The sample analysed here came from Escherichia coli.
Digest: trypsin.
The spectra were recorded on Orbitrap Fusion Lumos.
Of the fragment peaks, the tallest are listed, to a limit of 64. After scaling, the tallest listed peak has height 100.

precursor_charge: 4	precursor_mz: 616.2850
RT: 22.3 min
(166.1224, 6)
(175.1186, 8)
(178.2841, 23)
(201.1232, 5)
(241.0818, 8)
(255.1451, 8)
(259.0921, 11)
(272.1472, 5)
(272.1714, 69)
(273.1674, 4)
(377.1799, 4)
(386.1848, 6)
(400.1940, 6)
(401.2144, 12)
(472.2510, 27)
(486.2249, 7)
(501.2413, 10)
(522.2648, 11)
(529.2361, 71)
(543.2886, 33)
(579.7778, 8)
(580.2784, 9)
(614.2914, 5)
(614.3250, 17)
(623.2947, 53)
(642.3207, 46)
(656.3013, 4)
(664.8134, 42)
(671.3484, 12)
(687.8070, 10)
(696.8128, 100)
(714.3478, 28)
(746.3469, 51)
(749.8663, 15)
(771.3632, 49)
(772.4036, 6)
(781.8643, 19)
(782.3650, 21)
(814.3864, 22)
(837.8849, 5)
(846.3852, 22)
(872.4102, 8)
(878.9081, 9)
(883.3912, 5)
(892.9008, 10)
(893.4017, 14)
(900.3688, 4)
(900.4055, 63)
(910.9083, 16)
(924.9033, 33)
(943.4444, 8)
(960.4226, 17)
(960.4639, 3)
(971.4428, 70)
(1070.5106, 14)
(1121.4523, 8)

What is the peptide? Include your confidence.
RENELEEAVM(ox)SDRDTGAAAEPR
Confidence: secure

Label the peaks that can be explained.
696.81 [y13(2+)]; 529.24 [b4]; 971.44 [b8]; 272.17 [y2]; 900.41 [b7]; 623.29 [y12(2+)]; 746.35 [y14(2+)]; 771.36 [b6]; 642.32 [b5]; 664.81 [y13-64(2+)]; 543.29 [y5]; 924.90 [b16(2+)]; 714.35 [y14-64(2+)]; 472.25 [y4]; 814.39 [y16-64(2+)]; 846.39 [y16(2+)]; 782.37 [y15(2+) 13C]; 781.86 [y15(2+)]; 614.33 [y6]; 960.42 [b17(2+)]; 910.91 [y17(2+)]; 749.87 [y15-64(2+)]; 1070.51 [b9]; 671.35 [y7]; 401.21 [y3]; 522.26 [y10(2+)]; 259.09 [int(EE)]; 501.24 [a4]; 687.81 [y13-18(2+)]; 580.28 [y11(2+) 13C]; 878.91 [y17-64(2+)]; 255.15 [y2-17]; 175.12 [y1]; 579.78 [y11(2+)]; 872.41 [a7]; 943.44 [a8]; 241.08 [int(EE-18)]; 486.22 [b8(2+)]; 400.19 [b3]; 386.18 [b6(2+)]; 614.29 [y12-18(2+)]; 272.15 [y5(2+)]; 377.18 [b6-18(2+)]

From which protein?
Translation initiation factor IF-2 (infB, P0A706), residues 369 to 390.

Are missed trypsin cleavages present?
The enzyme failed to cut after R1 and R13, giving a count of 2.